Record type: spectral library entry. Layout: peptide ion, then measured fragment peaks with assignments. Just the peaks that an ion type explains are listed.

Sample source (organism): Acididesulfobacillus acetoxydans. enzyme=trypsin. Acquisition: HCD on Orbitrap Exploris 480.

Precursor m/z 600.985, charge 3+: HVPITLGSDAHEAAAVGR
```
110.072 / 41 <immonium H>
173.094 / 12 <int EA-CO>
175.120 / 19 <y1>
183.151 / 22 <int PI-CO>
201.088 / 13 <int EA>
209.141 / 100 <a2>
211.145 / 13 <int PI>
237.136 / 89 <b2>
312.193 / 16 <int PIT>
544.320 / 17 <y6>
570.775 / 8 <y12++>
594.973 / 7 <precursor-H2O+++>
627.320 / 11 <y13++>
673.364 / 10 <y7>
677.842 / 44 <y14++>
734.388 / 9 <y15++>
782.912 / 78 <y16++>
810.427 / 7 <y8>
832.435 / 7 <y17++>
881.458 / 10 <y9>
1140.550 / 39 <y12>
1253.609 / 9 <y13>
1354.683 / 19 <y14>
```
Match confidence: very strong, 99%

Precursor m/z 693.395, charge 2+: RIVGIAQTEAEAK
```
101.071 / 5 <immonium Q>
102.056 / 13 <immonium E>
129.103 / 39 <y1-H2O>
130.087 / 18 <y1-NH3>
147.114 / 41 <y1>
200.141 / 14 <y2-H2O>
201.089 / 14 <int EA>
213.162 / 6 <int IV>
218.151 / 72 <y2>
231.100 / 7 <int TE>
270.194 / 7 <b2>
329.183 / 14 <y3-H2O>
347.196 / 13 <y3>
369.264 / 7 <b3>
369.737 / 6 <b7++>
411.256 / 21 <b8-H2O++>
418.231 / 28 <y4>
420.265 / 7 <b8++>
426.286 / 4 <b4>
475.779 / 33 <b9-H2O++>
484.786 / 10 <b9++>
511.295 / 10 <b10-H2O++>
520.302 / 12 <b10++>
539.367 / 26 <b5>
547.282 / 7 <y5>
584.826 / 9 <b11++>
610.409 / 9 <b6>
648.324 / 9 <y6>
684.392 / 28 <precursor-H2O++>
684.882 / 40 <precursor-NH3++>
738.466 / 34 <b7>
821.507 / 5 <b8-H2O>
839.519 / 18 <b8>
847.426 / 8 <y8>
940.568 / 10 <a9>
951.541 / 6 <b9-NH3>
968.555 / 55 <b9>
1011.599 / 10 <a10>
1017.532 / 6 <y10>
1039.597 / 37 <b10>
1140.645 / 17 <a11>
1168.639 / 100 <b11>
1211.670 / 12 <y12-H2O>
1239.677 / 44 <b12>
```
Match confidence: very strong, 99%

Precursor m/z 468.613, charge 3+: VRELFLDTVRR
```
112.087 / 8 <immonium R-NH3>
120.081 / 28 <immonium F>
175.120 / 36 <y1>
239.153 / 9 <b2-NH3>
266.174 / 100 <y4++>
368.198 / 7 <b3-NH3>
462.608 / 16 <precursor-H2O+++>
462.937 / 21 <precursor-NH3+++>
498.307 / 21 <b4>
510.307 / 8 <y8++>
514.315 / 7 <y4-NH3>
574.831 / 23 <y9++>
615.356 / 11 <b10++>
629.342 / 20 <y5-NH3>
644.372 / 10 <y10-NH3++>
645.377 / 31 <b5>
646.367 / 11 <y5>
873.486 / 38 <b7>
```
Match confidence: very strong, 99%